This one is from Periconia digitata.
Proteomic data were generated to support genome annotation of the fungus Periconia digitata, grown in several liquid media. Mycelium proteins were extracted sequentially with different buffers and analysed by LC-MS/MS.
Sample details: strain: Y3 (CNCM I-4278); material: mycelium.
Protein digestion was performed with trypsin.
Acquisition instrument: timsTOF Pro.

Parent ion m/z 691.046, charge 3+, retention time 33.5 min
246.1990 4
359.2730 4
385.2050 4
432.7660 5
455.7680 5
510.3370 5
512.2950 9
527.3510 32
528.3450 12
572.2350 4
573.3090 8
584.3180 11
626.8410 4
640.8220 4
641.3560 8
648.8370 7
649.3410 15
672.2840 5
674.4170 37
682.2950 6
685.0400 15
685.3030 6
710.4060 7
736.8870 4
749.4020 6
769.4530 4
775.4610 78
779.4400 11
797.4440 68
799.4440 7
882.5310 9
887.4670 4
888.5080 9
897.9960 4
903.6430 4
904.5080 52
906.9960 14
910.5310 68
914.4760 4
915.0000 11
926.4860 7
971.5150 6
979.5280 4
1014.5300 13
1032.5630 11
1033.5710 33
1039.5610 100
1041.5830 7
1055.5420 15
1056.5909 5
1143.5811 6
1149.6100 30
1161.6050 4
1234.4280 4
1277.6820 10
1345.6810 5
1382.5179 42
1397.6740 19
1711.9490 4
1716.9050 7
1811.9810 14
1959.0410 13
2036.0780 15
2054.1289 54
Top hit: IELRPTSIEQETFPALVK
Estimated probability: 99%
Mods: none
Calculated mass: 2070.1361 Da
Matched intensity: 59%
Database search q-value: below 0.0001
Protein: Mannose-1-phosphate guanyltransferase (PDIGIT_LOCUS3716, A0A9W4UAH5)
Protein's organism: Periconia digitata
Residues whose order the peaks leave open: L3-T6, P14-K18
Explained peaks: 527.35 = y(5) | 674.42 = y(6) +F | 775.46 = y(7) +T | 904.51 = y(8) +E | 1032.56 = y(9) +Q | 1161.61 = y(10) +E | 915.00 = y(16)^2+ | 979.53 = y(17)^2+ +E | 710.41 = b(6) | 797.44 = b(7) +S | 910.53 = b(8) +I | 455.77 = b(8)^2+ | 1039.56 = b(9) +E | 584.32 = b(10)^2+ +Q | 648.84 = b(11)^2+ +E | 887.47 = y(8)-NH3 | 1143.58 = y(10)-H2O | 1811.98 = y(16)-NH3 | 779.44 = b(7)-H2O | 1149.61 = b(10)-H2O | 769.45 = a(7) | 882.53 = a(8) | 685.04 = parent-H2O^3+